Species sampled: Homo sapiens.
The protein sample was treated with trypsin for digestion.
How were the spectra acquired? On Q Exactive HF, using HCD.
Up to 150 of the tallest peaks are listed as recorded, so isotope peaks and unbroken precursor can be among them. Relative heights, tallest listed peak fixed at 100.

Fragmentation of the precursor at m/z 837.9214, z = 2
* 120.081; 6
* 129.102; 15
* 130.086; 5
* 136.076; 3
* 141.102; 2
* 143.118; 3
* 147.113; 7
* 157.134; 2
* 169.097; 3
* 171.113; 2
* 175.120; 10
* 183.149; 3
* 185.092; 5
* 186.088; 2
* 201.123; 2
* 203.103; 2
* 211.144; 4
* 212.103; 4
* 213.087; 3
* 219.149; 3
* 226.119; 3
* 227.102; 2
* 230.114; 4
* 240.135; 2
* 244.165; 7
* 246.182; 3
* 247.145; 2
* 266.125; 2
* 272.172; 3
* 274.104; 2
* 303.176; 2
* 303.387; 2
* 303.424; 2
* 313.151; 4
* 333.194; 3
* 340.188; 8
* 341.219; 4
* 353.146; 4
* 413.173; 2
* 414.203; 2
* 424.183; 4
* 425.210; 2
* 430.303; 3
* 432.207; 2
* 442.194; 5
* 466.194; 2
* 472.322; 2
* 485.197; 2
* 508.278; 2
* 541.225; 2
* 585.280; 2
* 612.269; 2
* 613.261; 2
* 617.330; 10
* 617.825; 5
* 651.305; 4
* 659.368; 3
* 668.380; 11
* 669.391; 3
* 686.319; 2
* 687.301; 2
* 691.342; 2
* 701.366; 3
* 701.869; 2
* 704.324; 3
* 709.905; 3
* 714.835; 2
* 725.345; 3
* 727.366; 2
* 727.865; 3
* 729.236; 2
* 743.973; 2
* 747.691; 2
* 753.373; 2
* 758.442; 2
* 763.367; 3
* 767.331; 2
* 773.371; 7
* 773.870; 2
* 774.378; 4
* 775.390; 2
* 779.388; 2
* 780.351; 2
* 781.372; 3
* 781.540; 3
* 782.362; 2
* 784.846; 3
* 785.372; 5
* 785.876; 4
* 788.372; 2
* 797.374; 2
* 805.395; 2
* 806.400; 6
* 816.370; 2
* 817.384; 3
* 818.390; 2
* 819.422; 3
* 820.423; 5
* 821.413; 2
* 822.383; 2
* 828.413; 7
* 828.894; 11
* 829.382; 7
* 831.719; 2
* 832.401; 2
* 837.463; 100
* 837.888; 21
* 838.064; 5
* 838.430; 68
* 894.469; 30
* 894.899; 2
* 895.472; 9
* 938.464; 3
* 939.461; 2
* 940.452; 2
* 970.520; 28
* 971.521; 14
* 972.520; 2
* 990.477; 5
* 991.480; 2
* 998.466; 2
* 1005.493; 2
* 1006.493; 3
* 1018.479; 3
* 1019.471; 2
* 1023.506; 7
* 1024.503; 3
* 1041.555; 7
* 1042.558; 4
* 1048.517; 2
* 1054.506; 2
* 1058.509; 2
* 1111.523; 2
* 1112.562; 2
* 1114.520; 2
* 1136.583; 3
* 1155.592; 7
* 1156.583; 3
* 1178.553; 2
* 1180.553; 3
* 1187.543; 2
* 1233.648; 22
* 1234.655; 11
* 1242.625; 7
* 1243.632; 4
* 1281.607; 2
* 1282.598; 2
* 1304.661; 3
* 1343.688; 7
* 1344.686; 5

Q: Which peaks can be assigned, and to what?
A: 147.113 y1+ +K, 244.165 y2+ +P, 668.380 y7+, 894.469 y9+ +PE, 1023.506 y10+ +E, 1136.583 y11+ +L, 1233.648 y12+ +P, 617.330 y12++, 1304.661 y13+ +A, 701.366 y14++ +P, 274.104 b3+ +EGS, 442.194 b5+ +PA, 781.372 b8+ +PLE, 129.102 y1-H2O+, 130.086 y1-NH3+, 1005.493 y10-H2O+, 1006.493 y10-NH3+, 353.146 b4-H2O+, 424.183 b5-H2O+, 763.367 b8-H2O+, 753.373 a8+, 226.119 internal-PGA, 313.151 internal-GSPA, 340.188 internal-PLE, 508.278 internal-PAPLE, 701.869 y14++ isotope, 895.472 y9+ isotope, 1024.503 y10+ isotope, 1234.655 y12+ isotope

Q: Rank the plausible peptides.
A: EGSPAPLEPEPGAAQPK
Assignment confidence: secure, 99%